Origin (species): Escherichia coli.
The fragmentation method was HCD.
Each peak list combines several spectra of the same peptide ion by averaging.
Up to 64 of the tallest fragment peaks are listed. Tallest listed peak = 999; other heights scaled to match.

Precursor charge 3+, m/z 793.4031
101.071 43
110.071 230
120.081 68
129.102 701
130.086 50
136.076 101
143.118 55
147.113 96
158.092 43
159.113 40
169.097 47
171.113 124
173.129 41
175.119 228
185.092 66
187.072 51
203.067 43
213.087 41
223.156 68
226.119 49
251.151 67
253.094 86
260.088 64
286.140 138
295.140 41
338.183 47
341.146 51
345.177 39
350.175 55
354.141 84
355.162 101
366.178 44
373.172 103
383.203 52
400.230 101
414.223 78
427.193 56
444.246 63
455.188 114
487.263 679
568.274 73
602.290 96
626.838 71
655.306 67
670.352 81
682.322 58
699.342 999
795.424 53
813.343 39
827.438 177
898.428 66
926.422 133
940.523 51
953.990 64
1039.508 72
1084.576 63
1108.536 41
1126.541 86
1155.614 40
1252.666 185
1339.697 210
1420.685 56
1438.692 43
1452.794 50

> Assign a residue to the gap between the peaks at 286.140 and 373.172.
Delta = 87.032; match: serine (S) (residue mass 87.032).

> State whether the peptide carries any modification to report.
None.

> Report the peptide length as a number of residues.
24 residues in total.

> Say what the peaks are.
175.119 y1 +R, 400.230 y4 +PAG, 487.263 y5 +S, 602.290 y6 +D, 699.342 y7 +P, 350.175 y7²⁺, 827.438 y8 +K, 414.223 y8²⁺, 940.523 y9 +I, 1084.576 y11 +GS, 1155.614 y12 +A, 1252.666 y13 +P, 626.838 y13²⁺, 1339.697 y14 +S, 670.352 y14²⁺, 1452.794 y15 +I, 795.424 y16²⁺ +H, 953.990 y19²⁺ +TTD, 171.113 b2 +LG, 286.140 b3 +D, 373.172 b4 +S, 926.422 b9, 1039.508 b10 +I, 1126.541 b11 +S, 1438.692 b15, 158.092 y1-NH3, 383.203 y4-NH3, 682.322 y7-NH3, 355.162 b4-H2O, 1108.536 b11-H2O, 143.118 a2, 345.177 a4, 898.428 a9, 169.097 int PA, 185.092 int SP, 203.067 int DS, 213.087 int PD, 223.156 int HI-CO, 226.119 int PAG, 251.151 int HI, 253.094 int DH, 260.088 int GDS, 338.183 int HIS, 354.141 int TDH, 366.178 int DHI, 455.188 int TTDH, 110.071 imm. H

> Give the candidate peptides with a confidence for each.
LGDSVTTDHISPAGSIKPDSPAGR (99%)

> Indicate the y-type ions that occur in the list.
y1, y4, y5, y6, y7, y8, y9, y11, y12, y13, y14, y15, y16 and y19.